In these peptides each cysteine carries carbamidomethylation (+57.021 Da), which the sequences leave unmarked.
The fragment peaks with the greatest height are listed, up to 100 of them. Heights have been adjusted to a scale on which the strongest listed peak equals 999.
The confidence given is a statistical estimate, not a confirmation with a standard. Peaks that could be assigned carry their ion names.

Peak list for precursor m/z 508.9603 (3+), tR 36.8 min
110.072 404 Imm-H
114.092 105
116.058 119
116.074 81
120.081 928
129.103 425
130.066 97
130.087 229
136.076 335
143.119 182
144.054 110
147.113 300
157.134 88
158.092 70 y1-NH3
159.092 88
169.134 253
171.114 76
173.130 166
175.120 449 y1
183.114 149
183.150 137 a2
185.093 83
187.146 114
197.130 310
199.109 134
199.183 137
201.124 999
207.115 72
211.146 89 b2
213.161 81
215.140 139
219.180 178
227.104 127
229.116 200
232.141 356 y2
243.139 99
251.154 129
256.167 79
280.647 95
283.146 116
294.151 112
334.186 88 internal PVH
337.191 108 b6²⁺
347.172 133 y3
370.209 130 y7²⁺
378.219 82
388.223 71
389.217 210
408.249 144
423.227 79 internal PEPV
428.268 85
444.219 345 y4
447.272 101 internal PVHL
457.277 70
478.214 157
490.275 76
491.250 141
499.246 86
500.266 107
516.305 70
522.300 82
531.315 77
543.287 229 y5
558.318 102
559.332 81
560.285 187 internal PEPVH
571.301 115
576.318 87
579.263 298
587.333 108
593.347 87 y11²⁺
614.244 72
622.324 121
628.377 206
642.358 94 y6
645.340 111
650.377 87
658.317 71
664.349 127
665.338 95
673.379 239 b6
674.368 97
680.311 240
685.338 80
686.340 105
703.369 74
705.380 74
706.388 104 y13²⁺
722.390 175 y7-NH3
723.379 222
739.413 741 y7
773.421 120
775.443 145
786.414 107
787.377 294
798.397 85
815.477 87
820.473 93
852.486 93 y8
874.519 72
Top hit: IPEPVHLPVVPDGR, 0.99
Modifications: none | Molecular formula: C70H113N19O19 | Mass error: +8.6 ppm | Bond coverage: 11 of 13 | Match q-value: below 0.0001 | Taxon: Homo sapiens | Precursor neutral mass: 1523.859 Da | Order taken from the database: P4-H6

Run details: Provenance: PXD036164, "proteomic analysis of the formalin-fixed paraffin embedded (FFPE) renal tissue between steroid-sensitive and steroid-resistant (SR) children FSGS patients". Taxon: Homo sapiens. Conditions of this sample: material: kidney biopsy, formalin-fixed paraffin-embedded; clinical group: focal segmental glomerulosclerosis (children). The peptides come from proteins digested with trypsin. Which instrument and fragmentation? Q Exactive HF and HCD.